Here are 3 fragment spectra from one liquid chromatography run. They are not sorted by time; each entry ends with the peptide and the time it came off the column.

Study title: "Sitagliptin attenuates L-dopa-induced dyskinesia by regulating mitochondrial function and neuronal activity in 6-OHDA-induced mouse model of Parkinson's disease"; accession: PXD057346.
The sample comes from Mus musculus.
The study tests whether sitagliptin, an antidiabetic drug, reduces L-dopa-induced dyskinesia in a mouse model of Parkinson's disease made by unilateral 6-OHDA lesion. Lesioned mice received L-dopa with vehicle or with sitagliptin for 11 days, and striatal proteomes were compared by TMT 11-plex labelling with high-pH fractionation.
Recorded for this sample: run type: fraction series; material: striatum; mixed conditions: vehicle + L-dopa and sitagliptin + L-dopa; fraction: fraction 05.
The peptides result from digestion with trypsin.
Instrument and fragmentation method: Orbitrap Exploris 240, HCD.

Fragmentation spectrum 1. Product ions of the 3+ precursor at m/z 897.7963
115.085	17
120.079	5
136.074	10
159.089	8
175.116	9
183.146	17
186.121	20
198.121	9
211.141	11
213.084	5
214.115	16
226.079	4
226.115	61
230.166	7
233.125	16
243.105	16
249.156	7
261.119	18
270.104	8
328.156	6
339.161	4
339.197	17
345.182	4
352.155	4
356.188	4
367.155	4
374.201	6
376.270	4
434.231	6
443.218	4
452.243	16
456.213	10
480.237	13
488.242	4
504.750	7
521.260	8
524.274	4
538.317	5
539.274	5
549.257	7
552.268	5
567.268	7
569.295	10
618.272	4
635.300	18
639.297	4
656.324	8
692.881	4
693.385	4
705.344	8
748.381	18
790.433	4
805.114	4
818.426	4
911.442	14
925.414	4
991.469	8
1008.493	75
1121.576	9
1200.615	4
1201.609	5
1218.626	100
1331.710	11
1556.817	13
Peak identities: 175.116 is y1; 434.231 is y4; 521.260 is y5; 635.300 is y6; 748.381 is y7; 911.442 is y8; 1008.493 is y9; 504.750 is y9++; 1121.576 is y10; 1218.626 is y11; 1331.710 is y12; 1556.817 is y14; 214.115 is b2; 328.156 is b3; 456.213 is b4; 569.295 is b5; 656.324 is b6; 925.414 is b9; 618.272 is y6-NH3; 991.469 is y9-NH3; 1200.615 is y11-H2O; 1201.609 is y11-NH3; 552.268 is b5-NH3; 639.297 is b6-NH3; 186.121 is a2; 183.146 is internal PL-CO; 198.121 is internal PQ-CO; 211.141 is internal PL; 213.084 is internal PD; 226.115 is internal PQ; 233.125 is internal PY-CO; 243.105 is internal NQ; 261.119 is internal PY; 270.104 is internal PDG; 339.197 is internal LPQ; 356.188 is internal NQL; 367.155 is internal PDGP; 374.201 is internal LPY; 443.218 is internal NQLS; 480.237 is internal PDGPL; 488.242 is internal PYIN; 136.074 is immonium Y
Peptide candidates:
#1 NVNQLSPDGPLPQLPLPYINSSATR (0.99)
Eluted at 101.8 min

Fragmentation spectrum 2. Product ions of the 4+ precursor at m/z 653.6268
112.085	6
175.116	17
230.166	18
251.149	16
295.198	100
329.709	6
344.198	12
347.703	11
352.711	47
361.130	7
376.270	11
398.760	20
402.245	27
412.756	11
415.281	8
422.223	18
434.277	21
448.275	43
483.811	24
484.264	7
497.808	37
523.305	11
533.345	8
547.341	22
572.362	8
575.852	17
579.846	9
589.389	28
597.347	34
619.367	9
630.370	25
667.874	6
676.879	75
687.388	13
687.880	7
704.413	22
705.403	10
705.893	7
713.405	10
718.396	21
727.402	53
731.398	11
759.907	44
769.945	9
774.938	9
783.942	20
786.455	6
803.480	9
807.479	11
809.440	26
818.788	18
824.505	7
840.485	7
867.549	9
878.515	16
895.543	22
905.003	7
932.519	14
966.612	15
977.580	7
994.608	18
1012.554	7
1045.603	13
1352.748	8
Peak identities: 175.116 is y1; 589.389 is y3; 295.198 is y3++; 704.413 is y4; 352.711 is y4++; 803.480 is y5; 402.245 is y5++; 932.519 is y6; 1045.603 is y7; 523.305 is y7++; 579.846 is y8++; 630.370 is y9++; 687.880 is y10++; 731.398 is y11++; 759.907 is y12++; 809.440 is y13++; 251.149 is b2++; 824.505 is b5; 412.756 is b5++; 895.543 is b6; 448.275 is b6++; 994.608 is b7; 497.808 is b7++; 547.341 is b8++; 575.852 is b9++; 619.367 is b10++; 1352.748 is b11; 676.879 is b11++; 727.402 is b12++; 783.942 is b13++; 840.485 is b14++; 905.003 is b15++; 572.362 is y3-NH3; 687.388 is y4-NH3; 344.198 is y4-NH3++; 786.455 is y5-NH3; 484.264 is b2-NH3; 597.347 is b3-NH3; 347.703 is b4-NH3++; 807.479 is b5-NH3; 878.515 is b6-NH3; 977.580 is b7-NH3; 667.874 is b11-H2O++; 718.396 is b12-H2O++; 774.938 is b13-H2O++; 867.549 is a6; 966.612 is a7; 361.130 is internal GSN(deam)T; 415.281 is internal GK(tmt); 112.085 is immonium R-NH3; 230.166 is whole tag
Peptide candidates:
#1 (tmt)-DRLPLAVVGSN(deam)TIIEVN(deam)GK(tmt)R (0.99)
Eluted at 75.7 min

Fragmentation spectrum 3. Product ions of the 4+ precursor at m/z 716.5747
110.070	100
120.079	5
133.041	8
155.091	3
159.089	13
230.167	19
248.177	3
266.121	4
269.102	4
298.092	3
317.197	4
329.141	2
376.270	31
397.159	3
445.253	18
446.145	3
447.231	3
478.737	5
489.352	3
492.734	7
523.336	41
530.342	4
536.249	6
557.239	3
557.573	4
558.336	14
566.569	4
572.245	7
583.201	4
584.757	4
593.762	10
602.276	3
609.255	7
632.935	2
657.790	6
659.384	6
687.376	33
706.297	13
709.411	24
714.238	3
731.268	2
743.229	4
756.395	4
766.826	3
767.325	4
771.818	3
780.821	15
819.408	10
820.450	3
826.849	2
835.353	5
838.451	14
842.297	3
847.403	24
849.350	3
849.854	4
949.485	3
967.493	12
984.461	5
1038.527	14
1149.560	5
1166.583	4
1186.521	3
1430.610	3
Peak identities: 376.270 is y1; 523.336 is y2; 709.411 is y3; 838.451 is y4; 967.493 is y5; 1038.527 is y6; 1166.583 is y7; 317.197 is b1; 445.253 is b2; 558.336 is b3; 687.376 is b4; 847.403 is b5; 984.461 is b6; 492.734 is b6++; 536.249 is b7++; 1186.521 is b8; 593.762 is b8++; 657.790 is b9++; 780.821 is b11++; 849.350 is b12++; 566.569 is b12+++; 609.255 is b13+++; 632.935 is b14+++; 820.450 is y4-H2O; 949.485 is y5-H2O; 1149.560 is y7-NH3; 584.757 is b8-H2O++; 706.297 is b10-H2O++; 771.818 is b11-H2O++; 530.342 is a3; 659.384 is a4; 819.408 is a5; 266.121 is internal HQ; 269.102 is internal MH; 298.092 is internal C(cam)H; 329.141 is internal QAE; 397.159 is internal MHQ; 446.145 is internal SDQN(deam); 110.070 is immonium H; 120.079 is immonium F; 133.041 is immonium C(cam); 159.089 is immonium W; 230.167 is whole tag; 849.854 is b12++ isotope
Peptide candidates:
#1 (tmt)-SQLEC(cam)HSDQN(deam)MHQAEEWFK(tmt) (0.95)
Eluted at 58.2 min